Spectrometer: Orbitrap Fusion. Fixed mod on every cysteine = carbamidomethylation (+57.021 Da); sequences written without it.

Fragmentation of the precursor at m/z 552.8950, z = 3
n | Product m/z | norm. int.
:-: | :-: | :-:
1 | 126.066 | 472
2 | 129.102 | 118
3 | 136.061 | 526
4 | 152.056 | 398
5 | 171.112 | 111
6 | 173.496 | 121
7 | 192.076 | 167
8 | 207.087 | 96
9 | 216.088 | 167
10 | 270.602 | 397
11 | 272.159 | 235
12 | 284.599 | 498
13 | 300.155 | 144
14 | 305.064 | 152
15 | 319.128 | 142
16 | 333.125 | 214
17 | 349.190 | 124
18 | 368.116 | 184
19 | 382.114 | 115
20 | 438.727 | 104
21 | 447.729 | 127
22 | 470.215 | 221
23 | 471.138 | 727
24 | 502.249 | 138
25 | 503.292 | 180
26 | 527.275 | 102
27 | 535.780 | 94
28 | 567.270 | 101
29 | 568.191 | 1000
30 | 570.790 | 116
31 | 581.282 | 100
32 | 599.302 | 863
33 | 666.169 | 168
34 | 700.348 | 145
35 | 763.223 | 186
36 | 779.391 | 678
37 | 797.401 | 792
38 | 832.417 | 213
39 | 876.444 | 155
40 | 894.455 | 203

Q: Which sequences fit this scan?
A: {"HS[Phospho]PS[Phospho]PPPPTPTESR[Label:13C(6)15N(4)]": "confident"}

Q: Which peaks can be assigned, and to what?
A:
207.087,b2-H3PO4
272.159,y2
284.599,b5-H3PO4^2
300.155,y5^2
305.064,b2
333.125,b6-H3PO4^2
382.114,b6^2
438.727,y8-H2O^2
447.729,y8^2
471.138,b4-H3PO4
502.249,y4
535.780,y10-H2O^2
568.191,b5-H3PO4
599.302,y5
666.169,b5
700.348,y6
763.223,b6
779.391,y7-H2O
797.401,y7
876.444,y8-H2O
894.455,y8

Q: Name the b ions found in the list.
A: b2, b5 and b6.

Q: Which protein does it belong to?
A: SWI/SNF complex subunit SMARCC1 (SMARCC1, Q92922), residues 327 to 340.

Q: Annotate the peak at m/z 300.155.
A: The peak at m/z 300.155 is y5^2: the last 5 residues (PTESR), charge 2+.

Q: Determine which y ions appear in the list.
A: y2, y4, y5, y6, y7 and y8.